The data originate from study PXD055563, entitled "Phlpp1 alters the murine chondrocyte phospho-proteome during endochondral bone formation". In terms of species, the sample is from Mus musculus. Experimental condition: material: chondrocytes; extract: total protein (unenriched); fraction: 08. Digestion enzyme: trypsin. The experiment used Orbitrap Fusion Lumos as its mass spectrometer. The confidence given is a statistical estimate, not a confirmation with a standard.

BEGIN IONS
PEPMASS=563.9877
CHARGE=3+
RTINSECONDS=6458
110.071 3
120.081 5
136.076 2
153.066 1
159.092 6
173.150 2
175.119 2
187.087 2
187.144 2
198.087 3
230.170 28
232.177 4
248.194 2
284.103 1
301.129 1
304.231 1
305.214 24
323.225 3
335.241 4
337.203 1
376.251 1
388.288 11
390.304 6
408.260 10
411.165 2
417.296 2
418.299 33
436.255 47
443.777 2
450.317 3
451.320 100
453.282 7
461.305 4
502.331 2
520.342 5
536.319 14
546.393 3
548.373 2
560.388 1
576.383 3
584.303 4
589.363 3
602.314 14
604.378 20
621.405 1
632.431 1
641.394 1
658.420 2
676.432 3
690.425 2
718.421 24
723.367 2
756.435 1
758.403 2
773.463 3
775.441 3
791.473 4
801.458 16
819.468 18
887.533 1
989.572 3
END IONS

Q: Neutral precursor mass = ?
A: That works out to 1688.941 Da: (m/z − 1.00728) × 3.

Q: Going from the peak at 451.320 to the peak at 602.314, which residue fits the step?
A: The match is cysteine (C) with trioxidation: gap 150.994, residue mass 150.994.

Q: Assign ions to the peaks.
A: y1+ (451.320) | y2+ (602.314) | y4+ (758.403) | b1+ (418.299) | b2+ (604.378) | b3+ (718.421) | b4+ (819.468) | b6+ (989.572) | y2-H2O+ (584.303) | b4-H2O+ (801.458) | a1+ (390.304) | a2+ (576.383) | a3+ (690.425) | a4+ (791.473) | WN internal (301.129) | Imm-W (159.092) | cleaved tag (305.214)

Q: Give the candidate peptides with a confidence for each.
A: [+304.2071]-LWNTLGVC[+47.9847]K[+304.2071]
Confidence: highly likely, 90%